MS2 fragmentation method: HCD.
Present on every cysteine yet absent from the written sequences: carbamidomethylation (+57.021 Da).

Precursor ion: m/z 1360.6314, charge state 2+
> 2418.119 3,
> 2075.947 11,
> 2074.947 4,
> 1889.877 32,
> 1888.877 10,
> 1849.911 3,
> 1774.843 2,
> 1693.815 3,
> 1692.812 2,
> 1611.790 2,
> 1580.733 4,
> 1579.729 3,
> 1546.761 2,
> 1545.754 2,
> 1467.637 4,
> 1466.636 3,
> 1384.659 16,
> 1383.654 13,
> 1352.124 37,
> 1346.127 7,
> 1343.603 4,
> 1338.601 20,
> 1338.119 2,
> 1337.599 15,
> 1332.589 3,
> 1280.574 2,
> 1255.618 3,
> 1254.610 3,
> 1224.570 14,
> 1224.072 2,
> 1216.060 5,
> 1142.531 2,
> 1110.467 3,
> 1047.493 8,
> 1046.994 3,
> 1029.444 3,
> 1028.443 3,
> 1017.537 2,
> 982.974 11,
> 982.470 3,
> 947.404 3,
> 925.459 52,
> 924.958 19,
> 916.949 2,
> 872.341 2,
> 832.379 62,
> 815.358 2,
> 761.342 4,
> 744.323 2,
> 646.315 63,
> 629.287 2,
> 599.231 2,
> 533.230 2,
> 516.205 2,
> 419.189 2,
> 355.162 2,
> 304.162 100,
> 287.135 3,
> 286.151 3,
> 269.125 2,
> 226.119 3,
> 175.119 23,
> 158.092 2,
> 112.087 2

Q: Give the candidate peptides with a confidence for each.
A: WSPQEEDRIIEGGIYDADLNDER (confidence 99%)

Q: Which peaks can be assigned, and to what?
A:
imm R-17 112.09
y1-17 158.09
y1 175.12
int(PQ) 226.12
y2-18 286.15
y2-17 287.14
y2 304.16
int(PQE) 355.16
y3 419.19
y4-17 516.21
y4 533.23
int(PQEED) 599.23
y5-17 629.29
y5 646.32
y6-17 744.32
y6 761.34
y7-17 815.36
y7 832.38
b7 872.34
y16^2 924.96
y8 947.40
y17^2 982.47
b8 1028.44
b8 iso1 1029.44
y18^2 1046.99
y9 1110.47
b20-18^2 1142.53
y21^2 1224.07
b10 1254.61
b10 iso1 1255.62
y11 1280.57
y12 1337.60
y12 iso1 1338.60
precursor-17^2 1352.12
b11 1383.65
b11 iso1 1384.66
y13 1466.64
y13 iso1 1467.64
y14 1579.73
y14 iso1 1580.73
y15 1692.81
y15 iso1 1693.82
b16 1888.88
b18 2074.95
y18-17 2075.95

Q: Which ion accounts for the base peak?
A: Assignment for m/z 304.162: y2, i.e. the last 2 residues (ER), charge 1+.